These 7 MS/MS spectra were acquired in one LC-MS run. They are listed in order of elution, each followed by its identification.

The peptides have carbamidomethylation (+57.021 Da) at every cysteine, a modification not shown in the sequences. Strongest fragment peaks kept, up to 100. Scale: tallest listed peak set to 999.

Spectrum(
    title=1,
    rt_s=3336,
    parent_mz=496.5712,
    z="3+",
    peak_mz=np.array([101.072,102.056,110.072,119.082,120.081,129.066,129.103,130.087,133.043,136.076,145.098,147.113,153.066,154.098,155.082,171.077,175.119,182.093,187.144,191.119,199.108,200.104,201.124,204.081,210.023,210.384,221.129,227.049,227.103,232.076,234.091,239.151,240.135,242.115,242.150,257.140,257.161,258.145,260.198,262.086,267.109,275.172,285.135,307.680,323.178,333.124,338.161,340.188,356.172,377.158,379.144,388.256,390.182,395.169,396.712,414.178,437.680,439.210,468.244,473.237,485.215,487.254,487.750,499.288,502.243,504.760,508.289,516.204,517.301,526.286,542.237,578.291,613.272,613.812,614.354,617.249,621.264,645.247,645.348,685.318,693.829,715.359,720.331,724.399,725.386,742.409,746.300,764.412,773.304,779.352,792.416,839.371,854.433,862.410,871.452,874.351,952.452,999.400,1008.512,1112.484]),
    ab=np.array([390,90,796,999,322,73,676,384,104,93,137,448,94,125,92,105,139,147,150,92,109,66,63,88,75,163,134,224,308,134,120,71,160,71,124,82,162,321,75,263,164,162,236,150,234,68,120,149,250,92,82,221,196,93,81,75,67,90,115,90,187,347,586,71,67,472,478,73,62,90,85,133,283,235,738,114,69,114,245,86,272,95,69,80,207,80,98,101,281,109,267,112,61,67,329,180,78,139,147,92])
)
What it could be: {"TCAFHEQPELQK": 0.99}
Calculated monoisotopic mass: 1486.6875 Da
Bonds covered: 11 of 11
Order taken from the database: none
Ions assigned:
101.072: Imm-Q
102.056: Imm-E
110.072: Imm-H
120.081: Imm-F
129.103: y1-H2O
130.087: y1-NH3
133.043: Imm-C(cam)
147.113: y1
234.091: a2
257.161: y2-H2O
258.145: y2-NH3
262.086: b2
275.172: y2
307.680: y5 2+
333.124: b3
340.188: internal-PEL
356.172: internal-AFH
377.158: internal-HEQ-H2O
379.144: internal-CAF
388.256: y3
395.169: internal-HEQ
414.178: internal-FHE
437.680: b7 2+
468.244: internal-QPEL
485.215: internal-AFHE
499.288: y4-H2O
504.760: y8 2+
516.204: internal-CAFH
517.301: y4
542.237: internal-FHEQ
578.291: y9 2+
613.812: y10 2+
614.354: y5
617.249: b5
685.318: y11-NH3 2+
693.829: y11 2+
724.399: y6-H2O
725.386: y6-NH3
742.409: y6
746.300: b6
854.433: y7-NH3
871.452: y7
874.351: b7
1008.512: y8

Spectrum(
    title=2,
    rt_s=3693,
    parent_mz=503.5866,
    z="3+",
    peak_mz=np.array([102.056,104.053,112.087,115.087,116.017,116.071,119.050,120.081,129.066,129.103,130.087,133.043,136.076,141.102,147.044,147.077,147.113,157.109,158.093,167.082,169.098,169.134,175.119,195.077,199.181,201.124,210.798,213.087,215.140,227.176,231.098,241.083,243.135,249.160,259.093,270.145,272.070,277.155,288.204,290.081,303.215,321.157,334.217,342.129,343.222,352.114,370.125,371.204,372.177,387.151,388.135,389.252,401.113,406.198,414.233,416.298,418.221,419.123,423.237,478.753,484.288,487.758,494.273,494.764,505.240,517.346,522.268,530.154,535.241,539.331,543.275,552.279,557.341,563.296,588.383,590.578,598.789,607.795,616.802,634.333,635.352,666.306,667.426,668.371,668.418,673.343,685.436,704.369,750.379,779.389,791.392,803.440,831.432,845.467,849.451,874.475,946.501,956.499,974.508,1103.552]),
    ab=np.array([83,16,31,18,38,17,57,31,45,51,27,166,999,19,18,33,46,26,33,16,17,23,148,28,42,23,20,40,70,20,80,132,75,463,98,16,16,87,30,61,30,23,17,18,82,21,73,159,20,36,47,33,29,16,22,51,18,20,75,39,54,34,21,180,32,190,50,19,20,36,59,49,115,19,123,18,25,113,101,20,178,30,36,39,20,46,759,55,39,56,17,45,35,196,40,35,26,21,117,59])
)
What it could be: {"YLEEECPATLRK": 0.99}
Calculated monoisotopic mass: 1507.7341 Da
Bonds covered: 11 of 11
Order taken from the database: none
Ions assigned:
102.056: Imm-E
112.087: Imm-R-NH3
129.103: y1-H2O
130.087: y1-NH3
133.043: Imm-C(cam)
136.076: Imm-Y
141.102: internal-PA-CO
147.113: y1
169.098: internal-PA
215.140: internal-TL
231.098: internal-EE-CO
241.083: internal-EE-H2O
243.135: internal-LE
249.160: a2
259.093: internal-EE
270.145: internal-PAT
272.070: internal-EC-H2O
277.155: b2
290.081: internal-EC
303.215: y2
334.217: y6-H2O 2+
343.222: y6 2+
370.125: internal-EEE-H2O
372.177: internal-LEE
388.135: internal-EEE
401.113: internal-EEC-H2O
406.198: b3
414.233: y7-H2O 2+
416.298: y3
419.123: internal-EEC
423.237: y7 2+
478.753: y8-H2O 2+
487.758: y8 2+
517.346: y4
535.241: b4
539.331: internal-PATLR
543.275: y9-H2O 2+
552.279: y9 2+
588.383: y5
607.795: y10-H2O 2+
616.802: y10 2+
667.426: y6-H2O
673.343: y11 2+
685.436: y6
845.467: y7
956.499: y8-H2O
974.508: y8
1103.552: y9

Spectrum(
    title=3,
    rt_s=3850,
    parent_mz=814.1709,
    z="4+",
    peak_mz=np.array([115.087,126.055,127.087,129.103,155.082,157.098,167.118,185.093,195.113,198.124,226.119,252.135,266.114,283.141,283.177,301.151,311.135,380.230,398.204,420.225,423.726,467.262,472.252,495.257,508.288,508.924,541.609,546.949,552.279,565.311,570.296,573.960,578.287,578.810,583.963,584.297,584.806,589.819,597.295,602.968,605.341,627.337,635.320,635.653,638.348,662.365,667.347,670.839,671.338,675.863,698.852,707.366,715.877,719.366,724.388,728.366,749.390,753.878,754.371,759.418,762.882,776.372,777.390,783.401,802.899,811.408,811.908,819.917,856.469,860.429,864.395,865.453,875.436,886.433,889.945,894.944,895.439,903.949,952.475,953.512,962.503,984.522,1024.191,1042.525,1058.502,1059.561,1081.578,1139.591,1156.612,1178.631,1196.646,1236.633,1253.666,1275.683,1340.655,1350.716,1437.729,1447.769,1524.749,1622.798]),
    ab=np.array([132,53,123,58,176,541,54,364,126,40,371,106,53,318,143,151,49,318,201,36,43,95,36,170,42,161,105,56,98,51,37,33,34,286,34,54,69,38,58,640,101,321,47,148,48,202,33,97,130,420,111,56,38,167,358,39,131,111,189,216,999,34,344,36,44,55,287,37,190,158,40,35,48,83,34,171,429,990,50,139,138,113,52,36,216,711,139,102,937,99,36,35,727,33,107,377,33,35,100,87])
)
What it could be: {"SPPGKPQGPPPQGGNQPQGPPPPPGKPQGPPPQG": 0.98}
Calculated monoisotopic mass: 3252.6428 Da
Bonds covered: 21 of 33
Order taken from the database: S1-P2, P3-K5, P6-G8, P11-Q12, G13-N15, G25-K26, P27-Q28, P32-G34
Ions assigned:
127.087: internal-PG-CO
155.082: internal-PG
157.098: a2
167.118: internal-PP-CO
185.093: b2
195.113: internal-PP
198.124: internal-PQ-CO
226.119: internal-PQ
252.135: internal-PPG
283.141: y3-H2O
283.177: internal-PGK
301.151: y3
380.230: internal-PPGK
398.204: y4
420.225: internal-PPPQ
423.726: b9 2+
467.262: b5
472.252: b10 2+
495.257: y5
508.288: internal-PGKPQ
552.279: y6
565.311: internal-PGKPQG
570.296: y12-NH3 2+
578.810: y12 2+
584.806: b12 2+
605.341: internal-PPGKPQ
627.337: y13 2+
667.347: y14-NH3 2+
675.863: y14 2+
698.852: b15 2+
715.877: y15-NH3 2+
724.388: y15 2+
749.390: b8
753.878: b16-H2O 2+
754.371: b16-NH3 2+
762.882: b16 2+
777.390: y8
802.899: b17-NH3 2+
811.408: b17 2+
865.453: y18 2+
875.436: b18 2+
894.944: b19-H2O 2+
895.439: b19-NH3 2+
903.949: b19 2+
952.475: b20 2+
962.503: y10
1042.525: y11-NH3
1059.561: y11
1139.591: y12-NH3
1156.612: y12
1236.633: y13-NH3
1253.666: y13
1350.716: y14
1447.769: y15
1524.749: b16

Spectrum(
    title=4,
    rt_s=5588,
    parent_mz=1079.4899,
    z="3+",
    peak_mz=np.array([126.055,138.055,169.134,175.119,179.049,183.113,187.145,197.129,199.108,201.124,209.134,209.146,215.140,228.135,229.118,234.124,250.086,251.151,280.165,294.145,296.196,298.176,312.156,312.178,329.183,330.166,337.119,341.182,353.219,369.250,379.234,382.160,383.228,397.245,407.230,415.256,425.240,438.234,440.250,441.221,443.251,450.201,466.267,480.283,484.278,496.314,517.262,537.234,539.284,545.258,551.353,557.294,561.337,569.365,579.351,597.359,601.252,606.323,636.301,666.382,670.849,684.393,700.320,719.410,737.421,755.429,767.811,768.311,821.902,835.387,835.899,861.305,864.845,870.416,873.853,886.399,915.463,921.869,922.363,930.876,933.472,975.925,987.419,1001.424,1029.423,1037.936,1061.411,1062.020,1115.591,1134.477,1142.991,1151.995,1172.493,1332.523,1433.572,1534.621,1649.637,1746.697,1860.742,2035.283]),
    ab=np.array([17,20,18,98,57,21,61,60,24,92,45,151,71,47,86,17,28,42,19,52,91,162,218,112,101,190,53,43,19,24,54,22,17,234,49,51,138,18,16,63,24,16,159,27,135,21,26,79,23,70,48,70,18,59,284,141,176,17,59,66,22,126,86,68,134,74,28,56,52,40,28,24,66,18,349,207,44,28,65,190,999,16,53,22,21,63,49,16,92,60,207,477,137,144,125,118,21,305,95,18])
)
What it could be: {"PPNNNGVIKEVTINPDTTCGNDWVCEHR": 0.90}
Calculated monoisotopic mass: 3235.4775 Da
Bonds covered: 17 of 27
Order taken from the database: P1-K9, E10-V11, G20-N21
Ions assigned:
175.119: y1
312.156: internal-EVT-H2O
312.178: y2
329.183: internal-TIN
330.166: internal-EVT
441.221: y3
443.251: internal-EVTI
601.252: y4
700.320: y5
767.811: y12 2+
864.845: y14-H2O 2+
873.853: y14 2+
886.399: y6
921.869: y15-H2O 2+
922.363: y15-NH3 2+
930.876: y15 2+
987.419: y16 2+
1001.424: y7
1029.423: y17-NH3 2+
1037.936: y17 2+
1142.991: y19-H2O 2+
1151.995: y19 2+
1172.493: y9
1332.523: y10
1433.572: y11
1534.621: y12
1649.637: y13
1746.697: y14
1860.742: y15

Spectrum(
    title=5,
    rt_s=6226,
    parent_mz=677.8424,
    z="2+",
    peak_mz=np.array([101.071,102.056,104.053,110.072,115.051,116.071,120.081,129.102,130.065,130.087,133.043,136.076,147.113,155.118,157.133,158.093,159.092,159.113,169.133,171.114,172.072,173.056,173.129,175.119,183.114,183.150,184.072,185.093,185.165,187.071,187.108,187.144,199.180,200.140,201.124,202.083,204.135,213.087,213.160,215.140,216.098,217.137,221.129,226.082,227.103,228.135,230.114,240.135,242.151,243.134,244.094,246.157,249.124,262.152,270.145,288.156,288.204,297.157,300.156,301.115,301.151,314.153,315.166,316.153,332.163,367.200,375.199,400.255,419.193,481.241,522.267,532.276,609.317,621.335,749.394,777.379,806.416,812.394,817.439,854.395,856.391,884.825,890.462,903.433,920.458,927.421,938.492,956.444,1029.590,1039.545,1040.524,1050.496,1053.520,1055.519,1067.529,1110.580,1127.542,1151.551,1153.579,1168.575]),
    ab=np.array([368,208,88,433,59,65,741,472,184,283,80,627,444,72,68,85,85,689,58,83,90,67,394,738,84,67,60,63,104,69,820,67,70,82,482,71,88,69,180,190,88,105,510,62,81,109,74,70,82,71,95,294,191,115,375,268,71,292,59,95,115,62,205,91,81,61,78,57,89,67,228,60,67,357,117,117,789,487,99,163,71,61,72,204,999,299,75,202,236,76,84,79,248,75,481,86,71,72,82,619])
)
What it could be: {"SVTFNGQVFQ[Deamidated]AR": 0.99}
Calculated monoisotopic mass: 1353.6677 Da
Bonds covered: 10 of 11
Order taken from the database: S1-V2
Ions assigned:
101.071: Imm-Q
120.081: Imm-F
158.093: y1-NH3
159.113: a2
172.072: internal-NG
173.129: internal-VT-CO
175.119: y1
183.114: internal-VT-H2O
187.108: b2
200.140: internal-QV-CO
201.124: internal-VT
221.129: internal-TF-CO
228.135: internal-QV
246.157: y2
249.124: internal-TF
270.145: b3-H2O
288.156: b3
375.199: y3
522.267: y4
621.335: y5
749.394: y6
806.416: y7
903.433: y8-NH3
920.458: y8
1050.496: y9-NH3
1067.529: y9
1151.551: y10-NH3
1168.575: y10

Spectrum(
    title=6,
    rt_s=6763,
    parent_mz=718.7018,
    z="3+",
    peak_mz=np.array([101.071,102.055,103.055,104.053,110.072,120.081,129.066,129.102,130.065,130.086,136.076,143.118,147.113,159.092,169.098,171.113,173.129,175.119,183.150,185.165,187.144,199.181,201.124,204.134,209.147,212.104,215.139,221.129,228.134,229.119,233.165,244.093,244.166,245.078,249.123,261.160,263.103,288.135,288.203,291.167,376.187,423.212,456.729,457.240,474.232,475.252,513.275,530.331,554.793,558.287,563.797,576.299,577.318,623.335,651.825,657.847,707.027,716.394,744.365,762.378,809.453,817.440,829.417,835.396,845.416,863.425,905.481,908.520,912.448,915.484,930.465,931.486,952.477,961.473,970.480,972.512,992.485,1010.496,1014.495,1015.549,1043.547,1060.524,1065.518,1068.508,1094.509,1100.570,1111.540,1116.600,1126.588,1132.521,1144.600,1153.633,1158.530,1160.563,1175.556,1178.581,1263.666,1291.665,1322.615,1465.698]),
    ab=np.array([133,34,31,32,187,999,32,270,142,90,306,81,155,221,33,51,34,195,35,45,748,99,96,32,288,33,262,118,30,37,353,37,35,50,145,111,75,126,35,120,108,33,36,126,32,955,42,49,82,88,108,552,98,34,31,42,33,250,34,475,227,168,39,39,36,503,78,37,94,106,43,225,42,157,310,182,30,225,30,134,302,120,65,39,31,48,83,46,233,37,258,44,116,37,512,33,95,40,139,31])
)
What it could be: {"TLTGLRDASGATFTWTPSSGK": 0.99}
Calculated monoisotopic mass: 2153.0753 Da
Bonds covered: 12 of 20
Order taken from the database: T1-L2, T3-S9, P17-S18
Ions assigned:
101.071: internal-GA-CO
120.081: Imm-F
129.066: internal-GA
129.102: y1-H2O
130.086: y1-NH3
143.118: internal-GL-CO
147.113: y1
159.092: Imm-W
171.113: internal-GL
187.144: a2
204.134: y2
215.139: b2
221.129: internal-TF-CO
249.123: internal-TF
288.135: internal-TW
291.167: y3
423.212: y8-H2O 2+
457.240: y5-H2O
475.252: y5
513.275: b11-H2O 2+
558.287: y6-H2O
563.797: b12-H2O 2+
576.299: y6
744.365: y7-H2O
762.378: y7
845.416: y8-H2O
863.425: y8
915.484: b9
961.473: y19-H2O 2+
970.480: y19 2+
972.512: b10
992.485: y9-H2O
1010.496: y9
1015.549: a11
1043.547: b11
1094.509: y10-NH3
1111.540: y10
1116.600: a12
1126.588: b12-H2O
1144.600: b12
1263.666: a13
1291.665: b13

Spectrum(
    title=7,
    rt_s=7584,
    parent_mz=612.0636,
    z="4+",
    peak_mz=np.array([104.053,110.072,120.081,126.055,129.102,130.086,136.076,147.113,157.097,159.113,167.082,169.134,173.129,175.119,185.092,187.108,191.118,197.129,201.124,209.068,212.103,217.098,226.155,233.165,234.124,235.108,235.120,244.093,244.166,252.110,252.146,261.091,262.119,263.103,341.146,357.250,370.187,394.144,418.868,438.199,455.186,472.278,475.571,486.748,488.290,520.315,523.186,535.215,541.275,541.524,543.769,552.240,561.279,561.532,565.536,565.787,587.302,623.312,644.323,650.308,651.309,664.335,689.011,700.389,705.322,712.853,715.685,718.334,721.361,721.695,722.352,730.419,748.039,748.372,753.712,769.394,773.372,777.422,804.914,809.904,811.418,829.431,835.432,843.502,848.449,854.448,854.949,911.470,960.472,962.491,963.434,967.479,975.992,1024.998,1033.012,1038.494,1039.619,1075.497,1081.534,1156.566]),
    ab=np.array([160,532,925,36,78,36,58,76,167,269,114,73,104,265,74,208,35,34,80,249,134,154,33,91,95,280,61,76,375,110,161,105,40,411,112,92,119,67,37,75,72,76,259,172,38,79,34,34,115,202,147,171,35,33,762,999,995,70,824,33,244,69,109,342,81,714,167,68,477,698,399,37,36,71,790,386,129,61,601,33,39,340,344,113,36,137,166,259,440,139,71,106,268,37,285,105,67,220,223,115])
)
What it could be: {"VSPPNENVAIHNPFRPWWER": 0.99}
Calculated monoisotopic mass: 2444.2138 Da
Bonds covered: 13 of 19
Order taken from the database: V1-S2, P13-R15, P16-E19
Ions assigned:
110.072: Imm-H
120.081: Imm-F
157.097: internal-SP-CO
159.113: a2
167.082: internal-SP-H2O
175.119: y1
185.092: internal-SP
187.108: b2
212.103: internal-PN
244.093: internal-NE
252.110: internal-HN
341.146: internal-PNE
438.199: internal-PPNE
455.186: internal-PNEN
475.571: y10 3+
541.275: y17 4+
541.524: y17 4+ iso1
552.240: internal-PPNEN
565.536: y18 4+
565.787: y18 4+ iso1
587.302: y8 2+
644.323: y9 2+
651.309: internal-PPNENV
689.011: y16 3+
712.853: y10 2+
721.361: y17 3+
721.695: y17 3+ iso1
753.712: y18 3+
769.394: y11 2+
773.372: y5
804.914: y12 2+
854.448: y13 2+
854.949: y13 2+ iso1
911.470: y14 2+
967.479: y15-NH3 2+
975.992: y15 2+
1033.012: y16 2+
1081.534: y17 2+
1156.566: y8-NH3

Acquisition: The sample was prepared from Homo sapiens. Experimental condition: material: stimulated saliva; extract: LysC and trypsin digest; method: nano-LC C18 reversed phase, Q Exactive HF, top12 DDA HCD. These are HCD spectra.